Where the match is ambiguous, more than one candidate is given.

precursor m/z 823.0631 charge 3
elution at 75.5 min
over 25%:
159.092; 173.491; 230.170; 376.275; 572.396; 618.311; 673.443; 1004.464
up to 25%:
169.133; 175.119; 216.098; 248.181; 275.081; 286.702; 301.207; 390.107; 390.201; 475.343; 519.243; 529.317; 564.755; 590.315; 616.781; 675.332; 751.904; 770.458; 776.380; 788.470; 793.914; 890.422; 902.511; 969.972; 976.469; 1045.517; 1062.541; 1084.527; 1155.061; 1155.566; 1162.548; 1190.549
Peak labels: {"y3": 572.396, "y1": 376.275, "tag ion": 230.170, "b7": 1004.464, "W immonium": 159.092, "b3": 618.311, "y4": 673.443, "b2": 519.243, "b6": 890.422, "b5": 776.380, "y2": 475.343, "y6": 902.511, "y5": 788.470, "b4": 675.332, "b1": 390.201, "y7": 1062.541, "y3(2+)": 286.702, "C(cam)ND internal": 390.107, "TN internal": 216.098, "a8": 1162.548, "b8": 1190.549, "a7": 976.469, "y5-H2O": 770.458, "a3": 590.315, "C(cam)N internal": 275.081, "y7-NH3": 1045.517}
Plausible peptides:
#1 (tmt)-C(cam)EVGTNNWSQC(cam)NDTPVK(tmt) 0.99
Modifications: a TMT 6/10/11-plex tag on the N-terminus, carbamidomethylation on C1, carbamidomethylation on C11 and a TMT 6/10/11-plex tag on K17
Molecular formula: C97[13C]8H165N27[15N]2O35S2
Calculated monoisotopic mass: 2466.1673 Da
Matched intensity: 81%
Bonds covered: 15 of 16
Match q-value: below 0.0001

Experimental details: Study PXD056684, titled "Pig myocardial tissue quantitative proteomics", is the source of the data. The sample is from Sus scrofa domesticus. Conditions of this sample: strain: Large White; material: myocardial tissue. Proteolysis was carried out with trypsin. The fragmentation method was HCD, and the measurements were made on Orbitrap Fusion.